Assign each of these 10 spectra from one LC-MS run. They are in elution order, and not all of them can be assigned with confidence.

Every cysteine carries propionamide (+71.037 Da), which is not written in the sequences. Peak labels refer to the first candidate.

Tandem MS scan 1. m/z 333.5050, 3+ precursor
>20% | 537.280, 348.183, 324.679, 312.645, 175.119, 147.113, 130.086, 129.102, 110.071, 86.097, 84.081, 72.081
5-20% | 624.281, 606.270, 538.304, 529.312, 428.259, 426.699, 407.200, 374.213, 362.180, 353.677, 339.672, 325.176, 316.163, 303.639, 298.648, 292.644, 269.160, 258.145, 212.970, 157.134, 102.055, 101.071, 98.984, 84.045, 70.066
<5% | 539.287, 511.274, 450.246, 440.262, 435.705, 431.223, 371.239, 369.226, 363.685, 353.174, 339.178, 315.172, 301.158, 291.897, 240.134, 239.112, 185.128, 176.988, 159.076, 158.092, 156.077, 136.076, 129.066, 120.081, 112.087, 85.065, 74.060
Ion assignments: immonium V at 72.081, y1 2+ at 74.060, immonium E-H2O at 84.045, immonium K-NH3 at 84.081, immonium E at 102.055, immonium H at 110.071, immonium R-NH3 at 112.087, y1-H2O at 129.102, y1-NH3 at 130.086, y1 at 147.113, y2-H2O at 258.145, b5-H2O 2+ at 303.639, b5 2+ at 312.645, y6 2+ at 353.174, b6 2+ at 362.180, b7 2+ at 426.699, y7 2+ at 431.223, b5-H2O at 606.270, b5 at 624.281
Peptide matches:
1. HRENSVEK (98%)
Share of listed intensity explained: 52%; Bond coverage: 5 of 7; Order taken from the database: E3-S5

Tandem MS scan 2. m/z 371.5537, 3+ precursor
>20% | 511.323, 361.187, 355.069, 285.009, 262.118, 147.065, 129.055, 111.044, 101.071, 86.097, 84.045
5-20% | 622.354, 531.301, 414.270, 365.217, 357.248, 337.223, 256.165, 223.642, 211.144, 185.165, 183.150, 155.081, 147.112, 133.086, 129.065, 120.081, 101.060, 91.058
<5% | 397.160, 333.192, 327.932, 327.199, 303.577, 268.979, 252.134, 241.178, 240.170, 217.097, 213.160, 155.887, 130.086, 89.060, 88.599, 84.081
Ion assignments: immonium Q-NH3 at 84.045, immonium K-NH3 at 84.081, immonium L/I at 86.097, immonium Q at 101.071, immonium F at 120.081, y1-NH3 at 130.086, y1 at 147.112, internal PGP at 252.134, y5 2+ at 256.165, b2 at 262.118, internal NVI at 327.199, a3 at 333.192, y3 at 357.248, b3 at 361.187, internal PGPI at 365.217, y4 at 414.270, y5 at 511.323, y6-NH3 at 622.354
Peptide matches:
1. FNVIQPGPIK (99%)
Share of listed intensity explained: 45%; Bond coverage: 6 of 9; Order taken from the database: F1-N2, I4-Q5, P8-I9

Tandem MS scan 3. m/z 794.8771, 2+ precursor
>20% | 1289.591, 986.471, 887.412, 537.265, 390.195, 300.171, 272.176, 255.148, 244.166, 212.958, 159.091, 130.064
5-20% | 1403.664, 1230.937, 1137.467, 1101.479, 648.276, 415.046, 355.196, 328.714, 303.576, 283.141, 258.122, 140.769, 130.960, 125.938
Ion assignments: immonium W at 159.091, y2 at 244.166, a2 at 272.176, b2 at 300.171, y3-H2O at 355.196, y8 at 887.412, y9 at 986.471, y12 at 1289.591
Peptide matches:
1. WLSTDVGNDVEEPK (90%)
Share of listed intensity explained: 50%; Bond coverage: 4 of 13; Order taken from the database: W1-L2, S3-D5, G7-E12, P13-K14

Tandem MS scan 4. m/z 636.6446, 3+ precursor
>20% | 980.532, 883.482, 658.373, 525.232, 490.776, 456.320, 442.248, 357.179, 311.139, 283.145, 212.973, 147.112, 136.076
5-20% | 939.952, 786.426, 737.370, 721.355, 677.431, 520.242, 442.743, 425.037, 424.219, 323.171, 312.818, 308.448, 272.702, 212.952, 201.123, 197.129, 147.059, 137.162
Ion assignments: immonium Y at 136.076, y1 at 147.112, internal PV at 197.129, a2 at 283.145, b2 at 311.139, internal PPQ at 323.171, b3 at 424.219, y8 2+ at 442.248, y4 at 456.320, y9 2+ at 490.776, internal YLQD at 520.242, y6 at 658.373, y7 at 786.426, y8 at 883.482, y9 at 980.532
Peptide matches:
1. FYLQDCSPPQSDPVLK (99%)
Share of listed intensity explained: 64%; Bond coverage: 8 of 15; Order taken from the database: F1-Y2, Q4-S7, S11-D12, P13-L15

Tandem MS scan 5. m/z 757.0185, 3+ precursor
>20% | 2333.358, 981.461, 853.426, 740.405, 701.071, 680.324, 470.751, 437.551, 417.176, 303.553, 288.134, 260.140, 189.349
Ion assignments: a2 at 260.140, b2 at 288.134, b3 at 417.176, y7 at 853.426
Peptide matches:
1. TWELANNMQEAQSVDEIYK (60%)

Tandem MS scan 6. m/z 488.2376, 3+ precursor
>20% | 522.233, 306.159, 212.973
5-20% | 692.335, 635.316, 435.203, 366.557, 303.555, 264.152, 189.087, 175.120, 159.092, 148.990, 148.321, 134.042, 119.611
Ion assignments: immonium W at 159.092, y1 at 175.120, y2 at 306.159, y3 at 435.203, y4 at 522.233, y5 at 635.316, y6 at 692.335
Peptide matches:
1. APSWIDTGLSEMR (99%)
Share of listed intensity explained: 65%; Bond coverage: 6 of 12; Order taken from the database: A1-T7

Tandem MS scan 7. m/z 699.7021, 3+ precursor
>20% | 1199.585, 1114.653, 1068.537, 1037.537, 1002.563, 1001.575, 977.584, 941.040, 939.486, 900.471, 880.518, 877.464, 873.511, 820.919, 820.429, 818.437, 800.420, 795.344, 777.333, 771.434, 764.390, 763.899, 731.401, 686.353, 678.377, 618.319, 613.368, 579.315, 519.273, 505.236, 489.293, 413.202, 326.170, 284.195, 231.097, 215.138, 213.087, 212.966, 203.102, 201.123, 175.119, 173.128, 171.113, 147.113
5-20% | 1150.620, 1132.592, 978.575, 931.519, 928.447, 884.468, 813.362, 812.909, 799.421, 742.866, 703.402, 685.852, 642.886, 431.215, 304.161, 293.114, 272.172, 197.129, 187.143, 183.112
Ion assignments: y1 at 175.119, a2 at 203.102, b2-H2O at 213.087, b2 at 231.097, y2 at 304.161, b3-H2O at 326.170, y9 2+ at 519.273, y12 2+ at 685.852, y12 2+ 13C at 686.353, y14 2+ at 763.899, y7 at 771.434, y15 2+ at 820.919, y16 2+ at 877.464, y8 at 900.471, y9 at 1037.537, y10 at 1150.620
Peptide matches:
1. ETLLNGVGYLHEGLSPLER (99%)
Share of listed intensity explained: 24%; Bond coverage: 11 of 18; Order taken from the database: E1-T2, G6-V7, G8-Y9, G13-L17
Apparently also in the isolation window: TVMENFVAFVDK/2 at m/z 700.35, with y1 at 147.113, b2 at 201.123, y5 at 579.315, y6 at 678.377, y8 at 939.486, y9 at 1068.537

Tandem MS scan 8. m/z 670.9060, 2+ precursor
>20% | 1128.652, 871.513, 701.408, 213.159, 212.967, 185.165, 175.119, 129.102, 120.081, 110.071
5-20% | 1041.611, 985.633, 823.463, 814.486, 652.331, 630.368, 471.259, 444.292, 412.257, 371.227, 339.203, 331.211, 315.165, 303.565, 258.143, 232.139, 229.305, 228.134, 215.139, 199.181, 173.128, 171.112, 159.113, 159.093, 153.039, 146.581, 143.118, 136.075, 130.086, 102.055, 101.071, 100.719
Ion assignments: internal GL-CO at 143.118, immonium W at 159.093, internal GL at 171.112, y1 at 175.119, a2 at 185.165, b2 at 213.159, internal GLG at 228.134, y2 at 232.139, internal SGL at 258.143, internal SGLG at 315.165, y3 at 331.211, b4-H2O at 339.203, y4 at 444.292, y5 at 630.368, y6 at 701.408, y7 at 814.486, y8 at 871.513, y10 at 1041.611, y11 at 1128.652
Peptide matches:
1. IVSGLGLAWIVGR (99%)
Share of listed intensity explained: 63%; Bond coverage: 10 of 12; Order taken from the database: I1-V2, G4-L5

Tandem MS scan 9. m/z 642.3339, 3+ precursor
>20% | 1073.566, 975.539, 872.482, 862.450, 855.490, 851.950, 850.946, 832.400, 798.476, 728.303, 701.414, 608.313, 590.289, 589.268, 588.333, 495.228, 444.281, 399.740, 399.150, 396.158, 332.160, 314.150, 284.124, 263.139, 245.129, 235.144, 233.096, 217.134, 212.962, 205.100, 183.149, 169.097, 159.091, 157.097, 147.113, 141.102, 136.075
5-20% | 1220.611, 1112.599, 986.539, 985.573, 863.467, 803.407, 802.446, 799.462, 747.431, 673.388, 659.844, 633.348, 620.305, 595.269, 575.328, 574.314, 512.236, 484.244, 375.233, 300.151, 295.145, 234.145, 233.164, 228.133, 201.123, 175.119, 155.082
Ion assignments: immonium Y at 136.075, y1 at 147.113, a2 at 205.100, b2 at 233.096, y2 at 234.145, internal PFS-H2O at 314.150, internal PFS at 332.160, b3 at 396.158, y8 2+ at 399.740, y4 at 444.281, b4 at 495.228, y6 at 588.333, b5 at 608.313, y7 at 701.414, y8 at 798.476, y9 at 855.490, y10 at 986.539, y11 at 1073.566
Peptide matches:
1. TMYVIPFSMGPLGSPLSK (99%)
Share of listed intensity explained: 40%; Bond coverage: 13 of 17; Order taken from the database: T1-M2, P6-F7, G13-S14, P15-L16

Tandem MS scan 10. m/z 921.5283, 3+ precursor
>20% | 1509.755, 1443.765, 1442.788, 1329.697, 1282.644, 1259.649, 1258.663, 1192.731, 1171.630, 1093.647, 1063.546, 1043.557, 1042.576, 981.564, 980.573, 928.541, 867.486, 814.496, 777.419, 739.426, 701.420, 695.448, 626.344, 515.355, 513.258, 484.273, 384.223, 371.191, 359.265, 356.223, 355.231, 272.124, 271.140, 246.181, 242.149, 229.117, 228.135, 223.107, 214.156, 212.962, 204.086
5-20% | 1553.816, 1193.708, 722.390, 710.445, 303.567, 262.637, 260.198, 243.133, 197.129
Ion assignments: internal QI-CO at 214.156, internal VQ at 228.135, internal QI at 242.149, internal IE at 243.133, y2 at 246.181, b3 at 271.140, internal LLQ at 355.231, y3 at 359.265, b4 at 384.223, b5 at 513.258, y5 at 515.355, b6 at 626.344, y7 at 701.420, b7 at 739.426, y15-NH3 2+ at 777.419, y8 at 814.496, b8 at 867.486, y9 at 928.541, b9 at 980.573, y10 at 1042.576, b10 at 1093.647, y11 at 1171.630, b11 at 1192.731, y12 at 1258.663, y13 at 1329.697, y14 at 1442.788, y15-NH3 at 1553.816
Peptide matches:
1. AAQIELLQLLVQIASENNLGEGVIVK (99%)
Share of listed intensity explained: 67%; Bond coverage: 20 of 25; Order taken from the database: A1-Q3, G20-E21, G22-V23, V25-K26
Apparently also in the isolation window: GVDVIIEMLANVNLSNDLNLLSHGGR/3 at m/z 921.82, with b3 at 272.124, b4 at 371.191, b5 at 484.273, y12 at 1282.644

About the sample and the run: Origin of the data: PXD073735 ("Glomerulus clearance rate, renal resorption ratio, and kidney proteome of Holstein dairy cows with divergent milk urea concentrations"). organism=Bos taurus. Peptides were generated by digestion with trypsin. Data acquired on Q Exactive HF.